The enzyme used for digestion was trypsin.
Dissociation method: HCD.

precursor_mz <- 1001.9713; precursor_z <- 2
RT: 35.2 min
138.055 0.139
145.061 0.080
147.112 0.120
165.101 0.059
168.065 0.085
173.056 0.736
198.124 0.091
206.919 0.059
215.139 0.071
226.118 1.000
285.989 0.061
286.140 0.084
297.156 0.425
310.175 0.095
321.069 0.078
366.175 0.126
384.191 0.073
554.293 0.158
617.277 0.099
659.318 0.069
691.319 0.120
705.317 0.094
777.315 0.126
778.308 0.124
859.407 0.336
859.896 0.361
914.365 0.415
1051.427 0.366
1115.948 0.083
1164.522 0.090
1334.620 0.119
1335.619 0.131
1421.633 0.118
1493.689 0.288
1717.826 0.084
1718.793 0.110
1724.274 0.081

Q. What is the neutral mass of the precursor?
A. Result 2001.928 Da; calc: (m/z − 1.00728) × 2.

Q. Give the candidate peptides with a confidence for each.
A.
* (+43.01)-ELPQASGLLHHC(+57.02)C(+57.02)FYK, probability 99%

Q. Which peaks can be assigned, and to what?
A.
a1	145.061
y1	147.112
b1	173.056
internal PQ-CO	198.124
internal PQ	226.118
b2	286.140
internal PQA	297.156
y2	310.175
internal C(+57.02)C(+57.02)	321.069
internal PQAS	384.191
internal PQASGL	554.293
y4	617.277
y5	777.315
y14^2	859.407
y6	914.365
y7	1051.427
y8	1164.522
y10	1334.620
y10+i	1335.619
y11	1421.633
y14	1717.826

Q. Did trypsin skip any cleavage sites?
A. None were missed.

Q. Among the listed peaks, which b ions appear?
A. b1 and b2.

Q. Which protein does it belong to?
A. Amine oxidase [copper-containing] 3 (AOC3, Q16853), residues 187 to 202.